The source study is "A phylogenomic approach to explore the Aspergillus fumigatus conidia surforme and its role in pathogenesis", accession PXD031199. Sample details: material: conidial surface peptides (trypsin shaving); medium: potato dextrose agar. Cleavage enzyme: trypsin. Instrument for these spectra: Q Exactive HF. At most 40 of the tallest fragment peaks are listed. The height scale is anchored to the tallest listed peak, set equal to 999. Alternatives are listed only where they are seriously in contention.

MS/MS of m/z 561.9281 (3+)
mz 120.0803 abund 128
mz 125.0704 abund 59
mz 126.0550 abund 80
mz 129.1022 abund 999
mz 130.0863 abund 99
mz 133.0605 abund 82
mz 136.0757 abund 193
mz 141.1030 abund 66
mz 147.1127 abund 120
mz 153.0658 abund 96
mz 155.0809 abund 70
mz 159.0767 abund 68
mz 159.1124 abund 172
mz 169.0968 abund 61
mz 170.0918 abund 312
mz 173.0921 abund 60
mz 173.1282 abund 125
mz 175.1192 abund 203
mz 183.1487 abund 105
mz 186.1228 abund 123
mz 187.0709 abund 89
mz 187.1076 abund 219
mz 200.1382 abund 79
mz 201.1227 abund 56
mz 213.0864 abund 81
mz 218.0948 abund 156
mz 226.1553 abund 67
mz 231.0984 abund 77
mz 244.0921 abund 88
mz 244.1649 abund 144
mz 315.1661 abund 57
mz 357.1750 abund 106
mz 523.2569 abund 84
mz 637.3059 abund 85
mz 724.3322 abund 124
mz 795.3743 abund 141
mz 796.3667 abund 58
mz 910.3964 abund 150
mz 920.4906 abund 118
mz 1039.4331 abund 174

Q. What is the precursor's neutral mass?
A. By the relation M = (m/z − 1.00728) × 3, M is 1682.762 Da.

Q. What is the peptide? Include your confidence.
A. NMITGKEDASNNYAR (secure, 99%)

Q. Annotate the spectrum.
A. 175.1192 (y(1)) | 136.0757 (Y immonium) | 1039.4331 (y(9)) | 218.0948 (a(2)) | 910.3964 (y(8)) | 795.3743 (y(7)) | 724.3322 (y(6)) | 637.3059 (y(5)) | 523.2569 (y(4)) | 315.1661 (int GKE)

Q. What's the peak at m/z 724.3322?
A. What appears at m/z 724.3322 is y(6), namely the last 6 residues (SNNYAR), charge 1+.

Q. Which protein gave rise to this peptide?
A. Cytoskeletal adapter protein sagA (ABL_00339, A0A100I2Z4, Aspergillus niger), residues 112 to 126; number of other genes with the same peptide: 5.